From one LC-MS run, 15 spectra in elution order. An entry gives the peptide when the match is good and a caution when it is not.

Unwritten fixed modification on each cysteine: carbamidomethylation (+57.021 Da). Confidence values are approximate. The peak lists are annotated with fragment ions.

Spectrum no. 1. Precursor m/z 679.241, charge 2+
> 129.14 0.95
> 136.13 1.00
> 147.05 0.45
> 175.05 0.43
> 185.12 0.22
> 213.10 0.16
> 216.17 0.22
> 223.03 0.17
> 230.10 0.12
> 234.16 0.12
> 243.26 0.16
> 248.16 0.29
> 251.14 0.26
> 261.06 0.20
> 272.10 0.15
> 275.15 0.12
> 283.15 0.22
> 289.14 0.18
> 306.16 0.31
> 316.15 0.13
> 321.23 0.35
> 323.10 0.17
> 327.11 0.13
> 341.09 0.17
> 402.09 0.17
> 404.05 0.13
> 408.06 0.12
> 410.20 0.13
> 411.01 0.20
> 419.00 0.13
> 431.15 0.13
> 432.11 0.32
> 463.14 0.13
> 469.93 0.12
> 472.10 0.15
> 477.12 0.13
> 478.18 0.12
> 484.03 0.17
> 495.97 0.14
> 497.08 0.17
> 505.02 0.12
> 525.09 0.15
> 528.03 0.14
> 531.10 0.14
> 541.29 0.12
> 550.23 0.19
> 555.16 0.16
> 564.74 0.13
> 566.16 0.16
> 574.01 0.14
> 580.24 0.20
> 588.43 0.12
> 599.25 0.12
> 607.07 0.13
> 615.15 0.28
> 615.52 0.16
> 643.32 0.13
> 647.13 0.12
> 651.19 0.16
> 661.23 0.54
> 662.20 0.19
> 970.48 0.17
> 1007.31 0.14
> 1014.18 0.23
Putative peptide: unidentified

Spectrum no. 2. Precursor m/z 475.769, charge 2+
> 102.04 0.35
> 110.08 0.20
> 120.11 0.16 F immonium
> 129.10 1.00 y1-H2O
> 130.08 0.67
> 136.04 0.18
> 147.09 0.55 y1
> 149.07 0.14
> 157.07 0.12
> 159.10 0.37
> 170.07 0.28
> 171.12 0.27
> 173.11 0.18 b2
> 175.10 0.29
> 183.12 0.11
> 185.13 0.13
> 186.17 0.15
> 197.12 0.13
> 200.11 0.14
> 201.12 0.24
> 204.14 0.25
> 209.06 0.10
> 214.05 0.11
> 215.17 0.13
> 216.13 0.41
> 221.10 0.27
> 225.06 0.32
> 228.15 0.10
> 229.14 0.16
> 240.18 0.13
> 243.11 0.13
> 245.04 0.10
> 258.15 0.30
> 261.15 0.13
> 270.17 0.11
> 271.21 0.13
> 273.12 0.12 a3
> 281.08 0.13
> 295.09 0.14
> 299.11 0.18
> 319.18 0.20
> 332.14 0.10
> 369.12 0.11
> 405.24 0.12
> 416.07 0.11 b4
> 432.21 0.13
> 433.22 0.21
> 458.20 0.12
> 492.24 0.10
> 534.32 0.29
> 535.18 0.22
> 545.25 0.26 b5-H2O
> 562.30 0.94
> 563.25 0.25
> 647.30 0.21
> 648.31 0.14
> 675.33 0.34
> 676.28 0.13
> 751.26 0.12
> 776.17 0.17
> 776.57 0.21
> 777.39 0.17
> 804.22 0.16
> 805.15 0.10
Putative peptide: TAKDFLQK
Posterior probability: 0.50
Other contenders: RLYELEK (confidence 0.25)
More than one sequence is compatible with the scan.

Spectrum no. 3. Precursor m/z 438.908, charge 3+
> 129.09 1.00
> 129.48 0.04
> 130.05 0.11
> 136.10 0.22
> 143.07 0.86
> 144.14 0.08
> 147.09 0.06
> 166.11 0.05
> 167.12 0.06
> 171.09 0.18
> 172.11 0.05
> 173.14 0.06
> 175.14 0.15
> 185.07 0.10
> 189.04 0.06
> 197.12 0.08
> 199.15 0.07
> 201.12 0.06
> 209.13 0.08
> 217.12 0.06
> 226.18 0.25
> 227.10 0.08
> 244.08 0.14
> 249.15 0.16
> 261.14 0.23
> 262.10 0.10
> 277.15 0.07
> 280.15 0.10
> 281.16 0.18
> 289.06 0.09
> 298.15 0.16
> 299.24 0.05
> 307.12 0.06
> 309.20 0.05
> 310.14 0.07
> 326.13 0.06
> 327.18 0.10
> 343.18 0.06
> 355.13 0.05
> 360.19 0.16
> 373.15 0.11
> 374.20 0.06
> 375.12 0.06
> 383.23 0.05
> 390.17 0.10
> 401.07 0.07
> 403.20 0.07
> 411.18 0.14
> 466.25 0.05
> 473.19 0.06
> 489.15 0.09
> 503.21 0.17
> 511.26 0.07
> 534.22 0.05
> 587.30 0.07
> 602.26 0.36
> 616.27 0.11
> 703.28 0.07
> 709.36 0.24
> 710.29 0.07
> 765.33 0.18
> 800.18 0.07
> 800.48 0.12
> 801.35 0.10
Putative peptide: unidentified

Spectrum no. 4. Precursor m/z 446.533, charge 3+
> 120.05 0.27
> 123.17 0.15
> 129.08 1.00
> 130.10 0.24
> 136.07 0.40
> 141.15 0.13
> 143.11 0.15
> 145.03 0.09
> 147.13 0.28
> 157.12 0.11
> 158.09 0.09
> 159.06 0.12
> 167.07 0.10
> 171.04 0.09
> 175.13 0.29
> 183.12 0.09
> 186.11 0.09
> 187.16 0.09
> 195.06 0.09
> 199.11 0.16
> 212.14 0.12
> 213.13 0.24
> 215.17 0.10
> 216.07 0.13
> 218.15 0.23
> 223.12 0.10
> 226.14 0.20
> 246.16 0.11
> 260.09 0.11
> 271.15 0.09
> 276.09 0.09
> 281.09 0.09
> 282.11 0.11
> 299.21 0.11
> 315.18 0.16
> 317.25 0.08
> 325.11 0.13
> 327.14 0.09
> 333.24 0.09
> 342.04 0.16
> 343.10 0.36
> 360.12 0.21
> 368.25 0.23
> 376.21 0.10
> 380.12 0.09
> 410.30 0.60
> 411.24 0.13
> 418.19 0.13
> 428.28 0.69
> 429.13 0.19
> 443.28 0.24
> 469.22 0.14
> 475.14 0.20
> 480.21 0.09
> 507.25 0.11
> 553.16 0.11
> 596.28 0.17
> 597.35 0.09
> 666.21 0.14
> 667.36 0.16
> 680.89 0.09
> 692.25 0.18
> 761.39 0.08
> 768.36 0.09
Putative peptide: not identified

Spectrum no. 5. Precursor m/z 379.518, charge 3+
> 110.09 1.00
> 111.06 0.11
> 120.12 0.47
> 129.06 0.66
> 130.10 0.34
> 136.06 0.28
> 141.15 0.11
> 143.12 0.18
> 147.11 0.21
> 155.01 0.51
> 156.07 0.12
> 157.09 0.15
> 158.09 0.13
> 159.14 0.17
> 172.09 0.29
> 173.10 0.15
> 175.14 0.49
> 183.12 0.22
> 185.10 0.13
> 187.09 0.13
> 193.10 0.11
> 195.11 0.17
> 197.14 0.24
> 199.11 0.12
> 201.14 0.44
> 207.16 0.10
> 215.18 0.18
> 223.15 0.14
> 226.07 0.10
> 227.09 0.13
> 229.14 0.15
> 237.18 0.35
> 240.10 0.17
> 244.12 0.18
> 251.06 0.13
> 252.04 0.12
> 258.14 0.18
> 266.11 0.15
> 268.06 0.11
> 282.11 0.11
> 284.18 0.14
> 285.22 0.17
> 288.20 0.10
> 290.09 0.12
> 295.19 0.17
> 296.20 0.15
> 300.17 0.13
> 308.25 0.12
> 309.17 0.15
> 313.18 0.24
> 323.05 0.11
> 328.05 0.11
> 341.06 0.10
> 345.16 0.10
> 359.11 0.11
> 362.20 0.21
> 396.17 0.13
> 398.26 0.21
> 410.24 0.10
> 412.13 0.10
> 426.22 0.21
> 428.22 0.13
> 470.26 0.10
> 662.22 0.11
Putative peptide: unidentified

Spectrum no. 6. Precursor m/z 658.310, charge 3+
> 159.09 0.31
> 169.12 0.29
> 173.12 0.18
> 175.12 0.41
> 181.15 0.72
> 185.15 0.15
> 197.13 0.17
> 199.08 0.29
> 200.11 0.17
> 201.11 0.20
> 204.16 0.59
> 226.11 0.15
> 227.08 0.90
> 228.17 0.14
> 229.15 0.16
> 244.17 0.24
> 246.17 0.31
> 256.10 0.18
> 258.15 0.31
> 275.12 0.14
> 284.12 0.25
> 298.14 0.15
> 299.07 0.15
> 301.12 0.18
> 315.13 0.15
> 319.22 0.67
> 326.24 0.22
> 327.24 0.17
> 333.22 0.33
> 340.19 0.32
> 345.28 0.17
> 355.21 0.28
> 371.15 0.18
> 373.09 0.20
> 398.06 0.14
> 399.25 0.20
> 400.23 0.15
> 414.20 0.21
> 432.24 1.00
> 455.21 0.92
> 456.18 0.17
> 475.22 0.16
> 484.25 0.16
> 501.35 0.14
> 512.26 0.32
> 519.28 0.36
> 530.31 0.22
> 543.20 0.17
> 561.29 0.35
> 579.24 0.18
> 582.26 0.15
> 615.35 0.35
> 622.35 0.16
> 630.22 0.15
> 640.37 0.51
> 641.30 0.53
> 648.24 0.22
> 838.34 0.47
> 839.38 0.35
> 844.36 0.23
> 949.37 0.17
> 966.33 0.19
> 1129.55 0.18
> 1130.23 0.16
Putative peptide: no reliable match

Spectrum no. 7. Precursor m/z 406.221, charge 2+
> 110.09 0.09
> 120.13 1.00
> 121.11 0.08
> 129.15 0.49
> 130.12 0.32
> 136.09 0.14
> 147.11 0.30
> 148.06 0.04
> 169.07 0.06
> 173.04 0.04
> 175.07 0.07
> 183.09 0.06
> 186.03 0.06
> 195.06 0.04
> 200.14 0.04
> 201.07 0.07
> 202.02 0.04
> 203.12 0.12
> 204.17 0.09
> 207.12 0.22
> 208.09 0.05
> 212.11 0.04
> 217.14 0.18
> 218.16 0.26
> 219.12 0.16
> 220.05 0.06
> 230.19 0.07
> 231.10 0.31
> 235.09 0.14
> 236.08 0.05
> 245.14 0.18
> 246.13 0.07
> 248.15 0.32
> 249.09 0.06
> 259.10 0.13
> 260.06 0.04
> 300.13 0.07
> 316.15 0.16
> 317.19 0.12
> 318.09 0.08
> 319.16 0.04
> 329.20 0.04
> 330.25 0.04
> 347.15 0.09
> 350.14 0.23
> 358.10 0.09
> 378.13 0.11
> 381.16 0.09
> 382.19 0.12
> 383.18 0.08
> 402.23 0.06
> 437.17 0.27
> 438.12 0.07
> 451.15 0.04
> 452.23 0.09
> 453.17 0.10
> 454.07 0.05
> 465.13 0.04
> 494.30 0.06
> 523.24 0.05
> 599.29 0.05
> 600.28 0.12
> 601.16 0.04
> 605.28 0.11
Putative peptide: no peptide assigned

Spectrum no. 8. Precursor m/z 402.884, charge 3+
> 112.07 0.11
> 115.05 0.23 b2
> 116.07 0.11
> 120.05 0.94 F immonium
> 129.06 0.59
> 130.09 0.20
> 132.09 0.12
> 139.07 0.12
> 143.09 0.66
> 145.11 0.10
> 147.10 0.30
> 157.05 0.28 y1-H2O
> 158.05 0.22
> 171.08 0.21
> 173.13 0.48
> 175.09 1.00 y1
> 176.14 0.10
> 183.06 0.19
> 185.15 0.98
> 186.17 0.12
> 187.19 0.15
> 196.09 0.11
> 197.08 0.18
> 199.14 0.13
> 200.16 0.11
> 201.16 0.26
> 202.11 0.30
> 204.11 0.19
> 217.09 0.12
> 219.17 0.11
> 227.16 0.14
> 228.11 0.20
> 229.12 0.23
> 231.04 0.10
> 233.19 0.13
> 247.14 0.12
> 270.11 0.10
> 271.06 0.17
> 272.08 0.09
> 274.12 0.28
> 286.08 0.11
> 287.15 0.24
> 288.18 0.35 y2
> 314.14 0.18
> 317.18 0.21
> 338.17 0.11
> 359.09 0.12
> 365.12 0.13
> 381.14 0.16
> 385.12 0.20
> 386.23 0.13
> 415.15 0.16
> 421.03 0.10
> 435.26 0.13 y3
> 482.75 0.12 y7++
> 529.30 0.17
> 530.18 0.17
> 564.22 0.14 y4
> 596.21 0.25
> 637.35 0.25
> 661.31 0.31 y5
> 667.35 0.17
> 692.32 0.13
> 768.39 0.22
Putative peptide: GGQFRPEFLR
Posterior probability: 0.90
Other contenders: none found
Mods: none
Elemental formula: C55H83N17O14
Theoretical neutral mass: 1205.6305 Da

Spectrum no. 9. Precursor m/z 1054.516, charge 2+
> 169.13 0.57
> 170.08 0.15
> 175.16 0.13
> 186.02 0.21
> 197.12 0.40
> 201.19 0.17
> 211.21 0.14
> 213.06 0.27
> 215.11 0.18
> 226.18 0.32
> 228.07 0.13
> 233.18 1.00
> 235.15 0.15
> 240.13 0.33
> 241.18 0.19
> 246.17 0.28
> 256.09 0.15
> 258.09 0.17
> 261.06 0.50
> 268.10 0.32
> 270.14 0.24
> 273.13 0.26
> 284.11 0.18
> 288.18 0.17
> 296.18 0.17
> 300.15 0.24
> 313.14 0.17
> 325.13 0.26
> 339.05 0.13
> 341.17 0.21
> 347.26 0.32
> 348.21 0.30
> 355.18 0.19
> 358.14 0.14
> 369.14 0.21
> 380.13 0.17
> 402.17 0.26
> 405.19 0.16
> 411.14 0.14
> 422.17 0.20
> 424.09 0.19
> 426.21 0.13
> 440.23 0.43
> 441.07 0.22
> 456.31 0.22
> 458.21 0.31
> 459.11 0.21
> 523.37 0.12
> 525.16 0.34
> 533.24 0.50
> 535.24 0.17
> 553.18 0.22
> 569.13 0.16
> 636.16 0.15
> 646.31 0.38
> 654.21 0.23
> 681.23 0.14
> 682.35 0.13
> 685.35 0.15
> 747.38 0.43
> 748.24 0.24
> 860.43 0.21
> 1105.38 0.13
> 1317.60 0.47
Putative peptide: unassigned

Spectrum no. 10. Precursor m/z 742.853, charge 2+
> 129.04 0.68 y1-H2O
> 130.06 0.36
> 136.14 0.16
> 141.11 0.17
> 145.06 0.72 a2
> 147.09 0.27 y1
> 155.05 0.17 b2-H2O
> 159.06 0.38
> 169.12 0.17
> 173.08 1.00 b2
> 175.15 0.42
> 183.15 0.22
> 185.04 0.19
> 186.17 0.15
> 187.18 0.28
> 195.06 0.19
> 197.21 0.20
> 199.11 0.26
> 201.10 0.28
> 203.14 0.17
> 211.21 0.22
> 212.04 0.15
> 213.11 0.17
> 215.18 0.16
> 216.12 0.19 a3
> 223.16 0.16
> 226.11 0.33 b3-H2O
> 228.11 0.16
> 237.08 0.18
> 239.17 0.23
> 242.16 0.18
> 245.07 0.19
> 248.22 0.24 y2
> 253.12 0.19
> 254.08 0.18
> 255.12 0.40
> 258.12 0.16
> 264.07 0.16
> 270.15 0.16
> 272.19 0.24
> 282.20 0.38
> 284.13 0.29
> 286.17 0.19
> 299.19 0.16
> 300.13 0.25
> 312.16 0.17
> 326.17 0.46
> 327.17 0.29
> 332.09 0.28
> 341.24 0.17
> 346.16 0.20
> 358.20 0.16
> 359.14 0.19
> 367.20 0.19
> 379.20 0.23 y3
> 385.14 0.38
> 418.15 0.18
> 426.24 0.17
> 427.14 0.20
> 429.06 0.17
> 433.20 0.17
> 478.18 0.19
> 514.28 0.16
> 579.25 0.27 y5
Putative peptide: TAATSDEMVSLMTK
Posterior probability: 0.65
Other contenders: none found

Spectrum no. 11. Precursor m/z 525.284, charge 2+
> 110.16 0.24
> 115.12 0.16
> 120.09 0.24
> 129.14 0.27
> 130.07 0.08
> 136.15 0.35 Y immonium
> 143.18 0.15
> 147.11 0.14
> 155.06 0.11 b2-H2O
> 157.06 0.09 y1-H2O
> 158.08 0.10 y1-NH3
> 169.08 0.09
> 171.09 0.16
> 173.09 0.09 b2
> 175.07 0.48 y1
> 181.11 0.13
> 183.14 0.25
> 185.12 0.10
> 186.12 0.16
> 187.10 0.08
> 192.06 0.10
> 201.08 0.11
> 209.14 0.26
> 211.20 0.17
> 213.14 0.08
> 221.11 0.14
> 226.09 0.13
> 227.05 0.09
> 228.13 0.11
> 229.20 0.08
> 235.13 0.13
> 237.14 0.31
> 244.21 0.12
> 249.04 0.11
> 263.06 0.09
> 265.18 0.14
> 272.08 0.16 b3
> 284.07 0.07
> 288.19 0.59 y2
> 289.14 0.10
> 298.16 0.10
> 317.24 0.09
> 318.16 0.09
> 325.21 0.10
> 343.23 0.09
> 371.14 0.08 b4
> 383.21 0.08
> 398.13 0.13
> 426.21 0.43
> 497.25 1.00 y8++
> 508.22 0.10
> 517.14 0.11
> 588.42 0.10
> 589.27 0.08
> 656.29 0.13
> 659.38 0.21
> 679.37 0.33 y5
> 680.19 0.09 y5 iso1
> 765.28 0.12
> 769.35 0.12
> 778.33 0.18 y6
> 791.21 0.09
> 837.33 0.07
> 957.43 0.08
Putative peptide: GDVVYLDLR
Posterior probability: 0.90
Other contenders: none found
Mods: none
Elemental formula: C47H76N12O15
Theoretical neutral mass: 1048.5553 Da

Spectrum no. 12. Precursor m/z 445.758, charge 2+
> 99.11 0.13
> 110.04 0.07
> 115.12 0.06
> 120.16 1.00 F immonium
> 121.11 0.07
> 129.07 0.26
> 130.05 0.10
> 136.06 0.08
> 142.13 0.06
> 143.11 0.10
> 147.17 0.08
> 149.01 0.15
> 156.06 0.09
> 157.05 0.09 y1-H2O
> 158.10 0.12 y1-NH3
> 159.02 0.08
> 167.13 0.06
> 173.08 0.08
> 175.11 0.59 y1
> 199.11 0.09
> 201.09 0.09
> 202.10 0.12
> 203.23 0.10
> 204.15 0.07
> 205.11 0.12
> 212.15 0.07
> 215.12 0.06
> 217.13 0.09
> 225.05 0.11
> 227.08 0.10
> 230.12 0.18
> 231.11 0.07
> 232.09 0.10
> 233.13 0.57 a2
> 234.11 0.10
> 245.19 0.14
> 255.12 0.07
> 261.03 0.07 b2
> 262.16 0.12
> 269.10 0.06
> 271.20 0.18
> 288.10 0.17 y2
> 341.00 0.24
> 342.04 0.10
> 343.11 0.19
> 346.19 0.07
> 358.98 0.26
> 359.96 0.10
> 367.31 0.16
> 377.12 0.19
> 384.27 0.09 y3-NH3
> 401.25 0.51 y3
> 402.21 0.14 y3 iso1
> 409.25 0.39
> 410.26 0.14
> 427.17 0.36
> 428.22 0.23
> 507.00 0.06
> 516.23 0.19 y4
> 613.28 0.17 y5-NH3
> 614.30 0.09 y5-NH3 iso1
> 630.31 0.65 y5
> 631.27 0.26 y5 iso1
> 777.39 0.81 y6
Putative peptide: IFNDLLR
Posterior probability: 0.95
Other contenders: none found
Mods: none
Elemental formula: C41H67N11O11
Theoretical neutral mass: 889.5022 Da

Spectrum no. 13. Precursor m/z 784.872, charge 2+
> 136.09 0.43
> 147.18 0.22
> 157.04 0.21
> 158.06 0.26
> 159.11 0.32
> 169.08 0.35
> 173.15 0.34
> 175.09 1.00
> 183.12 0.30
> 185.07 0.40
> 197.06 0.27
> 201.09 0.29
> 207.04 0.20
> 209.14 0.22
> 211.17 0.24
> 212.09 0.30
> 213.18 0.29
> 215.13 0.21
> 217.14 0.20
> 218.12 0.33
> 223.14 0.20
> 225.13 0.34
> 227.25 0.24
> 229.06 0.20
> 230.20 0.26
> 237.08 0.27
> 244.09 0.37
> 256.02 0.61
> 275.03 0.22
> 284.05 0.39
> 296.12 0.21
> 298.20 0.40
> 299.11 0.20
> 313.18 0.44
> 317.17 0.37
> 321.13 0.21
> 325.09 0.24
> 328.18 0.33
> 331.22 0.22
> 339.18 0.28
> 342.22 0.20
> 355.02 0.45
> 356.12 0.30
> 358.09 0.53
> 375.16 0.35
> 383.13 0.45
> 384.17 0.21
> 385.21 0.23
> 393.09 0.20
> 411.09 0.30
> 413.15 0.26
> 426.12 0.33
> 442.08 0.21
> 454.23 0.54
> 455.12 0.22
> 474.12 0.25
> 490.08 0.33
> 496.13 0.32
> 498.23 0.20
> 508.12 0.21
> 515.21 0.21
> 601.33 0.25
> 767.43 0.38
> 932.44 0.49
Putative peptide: unidentified

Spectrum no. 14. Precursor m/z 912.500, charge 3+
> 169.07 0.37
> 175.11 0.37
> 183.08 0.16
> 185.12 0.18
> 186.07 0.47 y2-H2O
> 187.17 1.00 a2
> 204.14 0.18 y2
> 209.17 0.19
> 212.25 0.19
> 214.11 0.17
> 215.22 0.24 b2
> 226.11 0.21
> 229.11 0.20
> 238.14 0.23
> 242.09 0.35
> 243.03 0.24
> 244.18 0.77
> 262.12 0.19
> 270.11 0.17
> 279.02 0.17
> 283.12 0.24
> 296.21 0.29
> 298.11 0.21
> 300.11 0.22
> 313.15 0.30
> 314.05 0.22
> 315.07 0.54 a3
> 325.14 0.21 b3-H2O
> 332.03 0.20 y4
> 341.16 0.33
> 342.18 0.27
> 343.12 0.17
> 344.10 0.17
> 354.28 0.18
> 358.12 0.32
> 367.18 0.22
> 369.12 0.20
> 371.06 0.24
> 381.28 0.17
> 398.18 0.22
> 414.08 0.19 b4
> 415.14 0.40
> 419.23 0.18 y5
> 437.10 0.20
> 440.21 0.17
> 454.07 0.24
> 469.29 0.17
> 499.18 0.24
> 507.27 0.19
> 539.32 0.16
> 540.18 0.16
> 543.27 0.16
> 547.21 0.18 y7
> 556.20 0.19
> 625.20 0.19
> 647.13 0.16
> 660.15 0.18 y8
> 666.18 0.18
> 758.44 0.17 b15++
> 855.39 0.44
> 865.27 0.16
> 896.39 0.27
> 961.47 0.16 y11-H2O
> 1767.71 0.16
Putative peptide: TIQALNNVSLHVPAGQIYGVIGASGAGK
Posterior probability: 0.90
Other contenders: none found
Mods: none
Elemental formula: C121H199N35O37
Theoretical neutral mass: 2734.4766 Da

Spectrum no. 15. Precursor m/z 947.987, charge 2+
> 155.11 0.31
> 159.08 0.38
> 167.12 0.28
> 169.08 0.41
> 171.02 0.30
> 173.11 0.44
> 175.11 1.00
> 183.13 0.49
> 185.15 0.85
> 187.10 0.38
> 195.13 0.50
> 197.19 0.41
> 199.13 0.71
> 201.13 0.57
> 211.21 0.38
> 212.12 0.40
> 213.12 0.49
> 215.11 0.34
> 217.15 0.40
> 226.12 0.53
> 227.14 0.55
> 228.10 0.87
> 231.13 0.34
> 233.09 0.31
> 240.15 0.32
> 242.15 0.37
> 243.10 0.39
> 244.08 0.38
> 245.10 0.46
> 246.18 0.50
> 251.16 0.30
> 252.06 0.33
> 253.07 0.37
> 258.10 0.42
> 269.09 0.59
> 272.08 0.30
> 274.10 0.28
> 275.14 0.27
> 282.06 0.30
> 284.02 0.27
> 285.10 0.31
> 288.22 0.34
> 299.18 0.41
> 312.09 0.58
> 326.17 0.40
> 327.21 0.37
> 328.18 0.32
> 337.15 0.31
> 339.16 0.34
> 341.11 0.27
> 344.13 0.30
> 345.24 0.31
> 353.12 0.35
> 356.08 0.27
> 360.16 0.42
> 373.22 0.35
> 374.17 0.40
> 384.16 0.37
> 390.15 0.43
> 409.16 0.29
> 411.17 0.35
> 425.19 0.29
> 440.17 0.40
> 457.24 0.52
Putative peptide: not identified

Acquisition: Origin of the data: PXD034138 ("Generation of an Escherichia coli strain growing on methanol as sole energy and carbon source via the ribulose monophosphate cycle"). Sample from Escherichia coli. The study compares the proteome of an ancestral methanol-dependent Escherichia coli strain (BW25113 ΔfrmA ΔtpiA expressing mdh, hps and phi) grown on methanol plus pyruvate with that of an evolved synthetic methylotroph grown on methanol alone. Five biological replicate cultures per strain were harvested at mid-exponential phase and analysed by label-free proteomics. Sample conditions: material: cells. Digested with trypsin. For these measurements the instrument was Orbitrap Fusion Lumos. Fragment tolerance: 0.5 m/z.